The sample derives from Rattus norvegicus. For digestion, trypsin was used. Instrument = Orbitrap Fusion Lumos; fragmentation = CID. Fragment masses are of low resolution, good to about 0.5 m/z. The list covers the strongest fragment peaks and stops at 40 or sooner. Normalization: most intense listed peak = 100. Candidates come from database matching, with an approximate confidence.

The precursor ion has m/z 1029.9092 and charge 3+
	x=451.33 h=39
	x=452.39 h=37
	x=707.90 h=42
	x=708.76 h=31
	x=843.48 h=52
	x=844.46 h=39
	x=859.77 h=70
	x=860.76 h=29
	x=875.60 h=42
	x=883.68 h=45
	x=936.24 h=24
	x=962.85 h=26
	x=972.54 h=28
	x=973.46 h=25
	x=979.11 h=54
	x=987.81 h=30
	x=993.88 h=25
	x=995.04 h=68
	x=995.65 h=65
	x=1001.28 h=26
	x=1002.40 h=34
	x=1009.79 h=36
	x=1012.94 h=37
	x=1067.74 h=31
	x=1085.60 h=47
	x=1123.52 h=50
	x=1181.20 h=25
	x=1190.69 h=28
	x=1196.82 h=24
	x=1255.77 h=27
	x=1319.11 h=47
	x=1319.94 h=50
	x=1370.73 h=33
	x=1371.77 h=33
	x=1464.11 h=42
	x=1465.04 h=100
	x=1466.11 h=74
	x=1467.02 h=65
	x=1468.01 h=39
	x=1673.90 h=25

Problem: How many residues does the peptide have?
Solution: 19 amino acid residues.

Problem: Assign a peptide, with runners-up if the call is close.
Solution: [TMTpro]-FLYDELGLDSTDAFEALK[TMTpro]K[TMTpro] (prob. 99%)

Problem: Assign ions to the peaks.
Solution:
859.77,y10(2+)
843.48,b4
1123.52,y15(2+)
1319.11,b18(2+) or y18(2+)
1085.60,b6
883.68,y2
451.33,y1
1002.40,y13(2+)
1370.73,b9
1371.77,b9 iso1
1067.74,y4
972.54,b5
1255.77,b8
1673.90,b12
1196.82,y5

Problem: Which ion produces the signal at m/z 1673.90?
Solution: Ion b12 is the peak at m/z 1673.90: the first 12 residues (FLYDELGLDSTD), charge 1+.

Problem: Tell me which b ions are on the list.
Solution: b4, b5, b6, b8, b9 and b12.

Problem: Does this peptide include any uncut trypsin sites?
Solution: 1 altogether: after K18.

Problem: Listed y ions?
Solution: y1, y2, y4, y5, y10, y13 and y15.